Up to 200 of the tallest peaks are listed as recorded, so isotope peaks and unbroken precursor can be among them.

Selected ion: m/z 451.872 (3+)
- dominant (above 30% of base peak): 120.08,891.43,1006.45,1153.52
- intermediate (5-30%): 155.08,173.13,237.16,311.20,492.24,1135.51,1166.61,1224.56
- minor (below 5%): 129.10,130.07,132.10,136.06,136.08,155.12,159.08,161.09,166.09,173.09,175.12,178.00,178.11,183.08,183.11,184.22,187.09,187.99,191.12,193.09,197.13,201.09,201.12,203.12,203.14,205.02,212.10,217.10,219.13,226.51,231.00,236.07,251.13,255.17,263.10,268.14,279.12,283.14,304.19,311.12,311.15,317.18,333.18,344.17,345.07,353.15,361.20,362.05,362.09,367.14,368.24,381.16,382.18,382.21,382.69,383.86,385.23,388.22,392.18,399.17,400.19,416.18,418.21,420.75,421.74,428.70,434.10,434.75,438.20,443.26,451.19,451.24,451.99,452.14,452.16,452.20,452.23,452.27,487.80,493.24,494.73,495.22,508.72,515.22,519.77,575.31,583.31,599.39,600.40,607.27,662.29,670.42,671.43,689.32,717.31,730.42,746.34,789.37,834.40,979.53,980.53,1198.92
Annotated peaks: 175.12 -> y1 +R, 361.20 -> y2 +W, 492.24 -> y3 +M, 607.27 -> y4 +D, 382.18 -> y5^2 +R, 834.40 -> y6 +A, 891.43 -> y7 +G, 1006.45 -> y8 +D, 1153.52 -> y9 +F, 1224.56 -> y10 +A, 201.09 -> b2 +EA, 344.17 -> y2-NH3, 746.34 -> y5-NH3, 494.73 -> y8-H2O^2, 495.22 -> y8-NH3^2, 1135.51 -> y9-H2O, 183.08 -> b2-H2O, 173.09 -> a2, 263.10 -> int(FD), 400.19 -> int(DGAR), 120.08 -> imm(F), 493.24 -> y3 M+1
Interpretation: EAFDGARDMWR
How sure: 99%
Mods: none; Elemental formula: C58H84N18O18S

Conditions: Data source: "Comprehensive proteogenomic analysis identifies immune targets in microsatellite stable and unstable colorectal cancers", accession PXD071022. Material from Homo sapiens was analysed. Note that the peptides were measured with no protease digestion. The experiment used Orbitrap Ascend as its mass spectrometer.